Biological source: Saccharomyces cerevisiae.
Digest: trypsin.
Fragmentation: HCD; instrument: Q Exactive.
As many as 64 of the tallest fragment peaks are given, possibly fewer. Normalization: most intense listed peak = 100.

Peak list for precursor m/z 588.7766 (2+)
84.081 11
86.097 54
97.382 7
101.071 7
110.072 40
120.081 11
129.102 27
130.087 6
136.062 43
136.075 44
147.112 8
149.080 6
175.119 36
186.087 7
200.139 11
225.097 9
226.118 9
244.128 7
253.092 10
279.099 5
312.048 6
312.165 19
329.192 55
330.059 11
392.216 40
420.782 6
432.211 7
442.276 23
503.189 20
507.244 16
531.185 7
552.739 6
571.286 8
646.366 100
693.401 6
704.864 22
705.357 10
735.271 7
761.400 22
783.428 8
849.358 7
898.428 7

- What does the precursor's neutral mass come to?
  From (m/z − 1.00728) × 2 we get 1175.539 Da.

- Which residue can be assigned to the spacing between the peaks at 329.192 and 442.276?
  The interval measures 113.084 and matches leucine or isoleucine (L/I), residue mass 113.084.

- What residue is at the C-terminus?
  R (arginine).

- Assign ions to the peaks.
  {"y1 +R": 175.119, "y3 +PG": 329.192, "y4 +L": 442.276, "y6 +GF": 646.366, "y7 +H": 783.428, "y7(2+)": 392.216, "y9(2+) +DD": 507.244, "b2 +YD": 279.099, "b4 +DH": 531.185, "b6 +GF": 735.271, "y3-NH3": 312.165, "a4": 503.189, "internal-DH-CO": 225.097, "internal-DH": 253.092, "Imm-L/I": 86.097, "Imm-H": 110.072, "Imm-F": 120.081, "Imm-Y": 136.075}

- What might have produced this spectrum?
  - YDDHGFLPGR 99%

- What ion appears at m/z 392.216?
  At m/z 392.216 the ion is y7(2+), which denotes the last 7 residues (HGFLPGR), charge 2+.

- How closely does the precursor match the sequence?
  We calculate m/z 588.7753, so the error is +2.3 ppm.